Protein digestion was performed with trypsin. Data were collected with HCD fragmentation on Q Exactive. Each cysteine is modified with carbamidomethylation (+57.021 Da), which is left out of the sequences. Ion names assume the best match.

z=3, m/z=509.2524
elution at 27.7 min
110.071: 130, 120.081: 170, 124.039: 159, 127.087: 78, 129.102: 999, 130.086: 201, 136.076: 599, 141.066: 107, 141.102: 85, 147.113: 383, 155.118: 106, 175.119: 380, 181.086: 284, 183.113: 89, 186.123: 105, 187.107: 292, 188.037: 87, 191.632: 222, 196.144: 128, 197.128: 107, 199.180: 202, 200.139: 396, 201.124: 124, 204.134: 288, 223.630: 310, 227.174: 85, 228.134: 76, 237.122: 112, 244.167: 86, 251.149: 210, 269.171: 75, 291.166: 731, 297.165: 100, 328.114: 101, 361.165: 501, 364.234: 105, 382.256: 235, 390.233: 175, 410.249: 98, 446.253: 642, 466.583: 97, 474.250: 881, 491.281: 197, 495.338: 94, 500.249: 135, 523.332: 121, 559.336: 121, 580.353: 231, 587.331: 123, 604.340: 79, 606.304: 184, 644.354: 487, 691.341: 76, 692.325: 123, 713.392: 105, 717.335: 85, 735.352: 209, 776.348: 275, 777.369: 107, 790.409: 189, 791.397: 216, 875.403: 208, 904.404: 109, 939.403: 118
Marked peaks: y1 (147.113); y2 (204.134); y3 (291.166); y4 (390.233); y5 (491.281); y6 (606.304); y7 (735.352); y9 (939.403); b3 (361.165); b3++ (181.086); b4 (474.250); b5 (587.331); b6 (644.354); b7 (791.397); y1-H2O (129.102); y1-NH3 (130.086); y2-H2O (186.123); y2-NH3 (187.107); y7-H2O (717.335); b3-CH4SO (297.165); b4-CH4SO (410.249); b5-CH4SO (523.332); b6-CH4SO (580.353); a4 (446.253); a5 (559.336)
Best candidate: RGM(ox)ILGM(ox)EDTVSGK 99%
Precursor error: +5.1 ppm | Backbone bonds with an ion: 11 of 13 | Observed mass: 1524.735 Da